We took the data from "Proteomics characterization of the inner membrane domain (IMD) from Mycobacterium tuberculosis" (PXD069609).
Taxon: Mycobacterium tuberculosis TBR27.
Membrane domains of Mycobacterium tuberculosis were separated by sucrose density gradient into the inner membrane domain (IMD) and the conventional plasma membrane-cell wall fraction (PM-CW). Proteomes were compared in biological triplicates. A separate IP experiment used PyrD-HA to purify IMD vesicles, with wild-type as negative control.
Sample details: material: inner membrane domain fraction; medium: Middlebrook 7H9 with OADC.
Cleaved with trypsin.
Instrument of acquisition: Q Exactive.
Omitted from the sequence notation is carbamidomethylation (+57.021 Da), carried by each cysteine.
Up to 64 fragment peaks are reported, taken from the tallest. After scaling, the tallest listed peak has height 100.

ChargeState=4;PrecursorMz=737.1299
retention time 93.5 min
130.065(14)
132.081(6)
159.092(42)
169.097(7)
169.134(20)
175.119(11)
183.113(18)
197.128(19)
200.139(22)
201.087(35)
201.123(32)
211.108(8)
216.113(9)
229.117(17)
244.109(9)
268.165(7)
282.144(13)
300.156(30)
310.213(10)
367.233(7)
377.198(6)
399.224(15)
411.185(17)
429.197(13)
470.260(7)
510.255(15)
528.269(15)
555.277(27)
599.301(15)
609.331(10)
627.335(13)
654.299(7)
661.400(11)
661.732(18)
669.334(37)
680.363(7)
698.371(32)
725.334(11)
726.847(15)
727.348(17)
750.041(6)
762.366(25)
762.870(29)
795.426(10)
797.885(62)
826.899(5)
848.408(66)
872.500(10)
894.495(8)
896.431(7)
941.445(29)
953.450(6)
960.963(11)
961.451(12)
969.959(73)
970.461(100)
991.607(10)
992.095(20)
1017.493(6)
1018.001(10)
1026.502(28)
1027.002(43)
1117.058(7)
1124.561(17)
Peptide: EVAEVVAPVLGWTAADIDREVANYMAR
Est. probability: 90%
Mods: none
Chemical formula: C130H205N35O41S
Monoisotopic mass: 2944.4753 Da
Matched intensity: 85%
Bond coverage: 21 of 26
Observed mass: 2944.490 Da
Order not fixed by the main ion series: E1-V2, I17-D18, E20-V21, N23-Y24, M25-A26
Fragment ions: [(159.09, "immonium W"), (169.10, "int. AP"), (169.13, "int. PV-CO"), (175.12, "y(1)+"), (197.13, "int. PV"), (201.09, "int. AE"), (201.12, "a(2)+"), (211.11, "b(2)-H2O+"), (216.11, "int. GW-CO"), (229.12, "b(2)+"), (244.11, "int. GW"), (268.17, "int. VAP"), (282.14, "b(3)-H2O+"), (300.16, "b(3)+"), (310.21, "int. PVL"), (367.23, "int. VVAP"), (377.20, "y(3)+"), (399.22, "int. VAEV"), (411.19, "b(4)-H2O+"), (429.20, "b(4)+"), (510.26, "b(5)-H2O+"), (528.27, "b(5)+"), (555.28, "y(9)++"), (627.34, "b(6)+"), (654.30, "y(5)+"), (669.33, "y(11)++"), (680.36, "b(7)-H2O+"), (698.37, "b(7)+"), (725.33, "y(6)+"), (726.85, "y(12)++"), (727.35, "y(12)++ M+1"), (750.04, "y(20)+++"), (762.37, "y(13)++"), (762.87, "y(13)++ M+1"), (795.43, "b(8)+"), (797.89, "y(14)++"), (848.41, "y(15)++"), (894.50, "b(9)+"), (941.45, "y(16)++"), (953.45, "y(8)+"), (960.96, "y(17)-H2O++"), (961.45, "y(17)-NH3++"), (969.96, "y(17)++"), (970.46, "y(17)++ M+1"), (1017.49, "y(18)-H2O++"), (1018.00, "y(18)-H2O++ M+1"), (1026.50, "y(18)++"), (1027.00, "y(18)++ M+1"), (1124.56, "y(20)++")]